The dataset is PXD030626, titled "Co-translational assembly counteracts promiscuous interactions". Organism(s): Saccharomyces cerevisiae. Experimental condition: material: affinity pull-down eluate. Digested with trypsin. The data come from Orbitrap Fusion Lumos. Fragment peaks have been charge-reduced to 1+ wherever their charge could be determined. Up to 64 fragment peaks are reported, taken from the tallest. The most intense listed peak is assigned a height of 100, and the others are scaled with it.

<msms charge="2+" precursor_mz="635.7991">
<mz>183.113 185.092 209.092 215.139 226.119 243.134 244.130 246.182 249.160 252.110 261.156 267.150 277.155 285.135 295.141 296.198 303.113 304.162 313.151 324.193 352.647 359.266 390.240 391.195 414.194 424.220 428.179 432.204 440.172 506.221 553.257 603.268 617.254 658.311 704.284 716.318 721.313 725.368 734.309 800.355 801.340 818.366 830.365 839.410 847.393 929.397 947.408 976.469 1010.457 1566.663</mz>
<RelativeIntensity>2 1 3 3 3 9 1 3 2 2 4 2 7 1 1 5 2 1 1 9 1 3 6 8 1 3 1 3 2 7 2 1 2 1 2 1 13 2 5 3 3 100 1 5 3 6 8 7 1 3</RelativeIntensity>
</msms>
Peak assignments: y2+ +ER = 304.162, y3+ +S = 391.195, y4+ +D = 506.221, y6+ +SQ = 721.313, y7+ +P = 818.366, y8+ +E = 947.408, b3+ +(-17.03)-QVI = 324.193, y5-NH3+ = 617.254, y6-NH3+ = 704.284, y6-NH3++ = 352.647, y7-H2O+ = 800.355, y7-NH3+ = 801.340, y8-H2O+ = 929.397, a2+ = 183.113, a3+ = 296.198, internal-PS = 185.092, internal-IE-CO = 215.139, internal-IE = 243.134, internal-PSQ-H2O = 295.141, internal-PSQ = 313.151, internal-PSQD = 428.179
Putative peptide: (-17.03)-QVIEPSQDSER
Estimated probability: 99%
Mods: cyclisation to pyroglutamate on the N-terminus | Molecular formula: C52H83N15O22 | Calculated monoisotopic mass: 1269.5837 Da | Error: -0.0 ppm | Intensity explained: 70% | Cleavages seen: 6 of 10 | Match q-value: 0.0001 | Source protein: Nucleoporin NUP159 (NUP159, P40477) | Taxon: Saccharomyces cerevisiae | Observed mass: 1269.584 Da